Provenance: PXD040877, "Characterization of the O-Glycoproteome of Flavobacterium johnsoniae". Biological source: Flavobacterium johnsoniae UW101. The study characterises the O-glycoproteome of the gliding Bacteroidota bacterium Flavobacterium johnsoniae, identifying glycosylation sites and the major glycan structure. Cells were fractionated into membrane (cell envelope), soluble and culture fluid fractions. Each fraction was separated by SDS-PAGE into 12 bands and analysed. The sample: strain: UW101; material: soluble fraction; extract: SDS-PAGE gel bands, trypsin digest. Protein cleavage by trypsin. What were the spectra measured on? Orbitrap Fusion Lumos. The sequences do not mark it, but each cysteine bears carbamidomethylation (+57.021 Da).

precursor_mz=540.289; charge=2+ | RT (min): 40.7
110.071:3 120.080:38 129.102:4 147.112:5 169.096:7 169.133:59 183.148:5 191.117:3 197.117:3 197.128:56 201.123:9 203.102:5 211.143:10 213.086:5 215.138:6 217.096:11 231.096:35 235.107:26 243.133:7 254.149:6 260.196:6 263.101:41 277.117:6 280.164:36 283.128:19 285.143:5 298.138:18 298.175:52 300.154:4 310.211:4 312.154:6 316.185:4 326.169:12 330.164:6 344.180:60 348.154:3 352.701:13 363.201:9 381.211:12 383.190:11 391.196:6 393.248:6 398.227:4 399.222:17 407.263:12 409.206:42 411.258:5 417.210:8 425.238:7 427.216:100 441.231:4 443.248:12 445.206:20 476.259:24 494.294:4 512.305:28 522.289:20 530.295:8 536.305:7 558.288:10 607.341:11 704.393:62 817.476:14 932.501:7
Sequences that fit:
1. FDLPAEFLK: 99%
Formula: C53H78N10O14
Monoisotopic mass: 1078.5699 Da
Explained intensity: 29%
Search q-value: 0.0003
Protein: Trigger factor, N-terminal domain protein (Fjoh_1701, A5FJ86)
Protein's organism: Flavobacterium johnsoniae
Order not shown by the fragments: none
Assignments:
m/z 147.112: y1
m/z 260.196: y2
m/z 407.263: y3
m/z 536.305: y4
m/z 607.341: y5
m/z 704.393: y6
m/z 352.701: y6^2
m/z 817.476: y7
m/z 932.501: y8
m/z 263.101: b2
m/z 129.102: y1-H2O
m/z 235.107: a2
m/z 298.138: PAE internal
m/z 326.169: DLP internal
m/z 348.154: AEF internal
m/z 445.206: PAEF internal
m/z 558.288: PAEFL internal
m/z 120.080: immonium F